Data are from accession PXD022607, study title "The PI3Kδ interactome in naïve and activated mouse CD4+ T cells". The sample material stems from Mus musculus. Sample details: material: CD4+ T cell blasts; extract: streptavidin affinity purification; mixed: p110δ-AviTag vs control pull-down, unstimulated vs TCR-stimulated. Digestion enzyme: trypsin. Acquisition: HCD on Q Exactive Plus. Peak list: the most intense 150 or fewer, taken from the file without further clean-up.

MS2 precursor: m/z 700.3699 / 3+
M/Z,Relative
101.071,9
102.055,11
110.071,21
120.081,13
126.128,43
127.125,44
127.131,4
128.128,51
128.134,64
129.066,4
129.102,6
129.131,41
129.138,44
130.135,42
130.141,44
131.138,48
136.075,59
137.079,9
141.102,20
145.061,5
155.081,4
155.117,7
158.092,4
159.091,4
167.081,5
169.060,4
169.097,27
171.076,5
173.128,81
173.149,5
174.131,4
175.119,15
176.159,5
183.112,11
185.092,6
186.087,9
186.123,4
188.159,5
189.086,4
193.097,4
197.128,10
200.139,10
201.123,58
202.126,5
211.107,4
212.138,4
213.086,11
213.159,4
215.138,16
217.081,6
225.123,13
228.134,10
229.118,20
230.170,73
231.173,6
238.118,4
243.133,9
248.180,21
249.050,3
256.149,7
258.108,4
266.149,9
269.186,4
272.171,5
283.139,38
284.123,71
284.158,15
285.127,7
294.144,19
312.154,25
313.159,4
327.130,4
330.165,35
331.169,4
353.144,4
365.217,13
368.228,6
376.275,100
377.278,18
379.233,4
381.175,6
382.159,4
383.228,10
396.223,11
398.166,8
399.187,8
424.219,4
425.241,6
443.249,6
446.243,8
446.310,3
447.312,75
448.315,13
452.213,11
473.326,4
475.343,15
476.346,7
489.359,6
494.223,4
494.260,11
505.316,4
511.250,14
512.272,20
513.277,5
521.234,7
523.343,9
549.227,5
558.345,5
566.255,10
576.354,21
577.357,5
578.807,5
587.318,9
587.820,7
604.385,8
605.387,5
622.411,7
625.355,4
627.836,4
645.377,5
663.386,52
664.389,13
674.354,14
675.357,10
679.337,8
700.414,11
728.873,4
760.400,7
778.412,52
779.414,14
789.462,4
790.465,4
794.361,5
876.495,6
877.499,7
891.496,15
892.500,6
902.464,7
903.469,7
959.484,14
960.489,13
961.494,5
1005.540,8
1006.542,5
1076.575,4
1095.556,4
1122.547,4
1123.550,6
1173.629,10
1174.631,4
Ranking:
1. TVELSIPADPANLDSEAK[TMT6plex] | near certain, 99%
Chemical formula: C88[13C]4H152N21[15N]O33 | Intensity explained: 73% | Source protein: Acetyl-CoA carboxylase 1 (Acaca, Q5SWU9) | Stretches of unproven order: T1-V2, S5-I6, P7-D9
Matched peaks: 376.275 -> y1; 173.128 -> a2; 447.312 -> y2; 230.170 -> intact tag; 284.123 -> int PAD; 128.134 -> tag reporter; 201.123 -> b2; 663.386 -> y4; 778.412 -> y5; 128.128 -> tag reporter; 131.138 -> tag reporter; 130.141 -> tag reporter; 127.125 -> tag reporter; 129.138 -> tag reporter; 126.128 -> tag reporter; 130.135 -> tag reporter; 129.131 -> tag reporter; 283.139 -> int PAN; 330.165 -> b3; 169.097 -> int PA; 312.154 -> b3-H2O; 576.354 -> y3; 512.272 -> b5-H2O; 229.118 -> int VE; 141.102 -> int PA-CO; 377.278 -> y1 isotope; 215.138 -> int EL-CO; 891.496 -> y6; 511.250 -> int PANLD; 779.414 -> y5 isotope; 664.389 -> y4 isotope; 448.315 -> y2 isotope; 225.123 -> int EL-H2O; 102.055 -> imm. E; 452.213 -> int PADPA; 396.223 -> int PANL; 213.086 -> int DP; 183.112 -> b2-H2O; 566.255 -> int PADPAN; 200.139 -> int NL-CO; 228.134 -> int NL; 1173.629 -> y9; 243.133 -> int EL; 587.318 -> y9++; 186.087 -> int AN; 1005.540 -> y7; 398.166 -> int DPAN; 285.127 -> int PAD isotope; 587.820 -> y9++ isotope; 760.400 -> y5-H2O; 185.092 -> int DP-CO; 443.249 -> b4; 425.241 -> b4-H2O; 892.500 -> y6 isotope; 217.081 -> int SE; 381.175 -> int PADP; 231.173 -> intact tag isotope; 202.126 -> b2 isotope; 577.357 -> y3 isotope; 645.377 -> y4-H2O; 558.345 -> y3-H2O; 578.807 -> y9-NH3++; 513.277 -> b5-H2O isotope; 1006.542 -> y7 isotope; 1174.631 -> y9 isotope; 189.086 -> int SE-CO; 158.092 -> int AN-CO; 625.355 -> b6-H2O; 174.131 -> a2 isotope; 331.169 -> b3 isotope; 1076.575 -> y8; 211.107 -> int VE-H2O; 728.873 -> y12++; 127.131 -> tag reporter; 313.159 -> b3-H2O isotope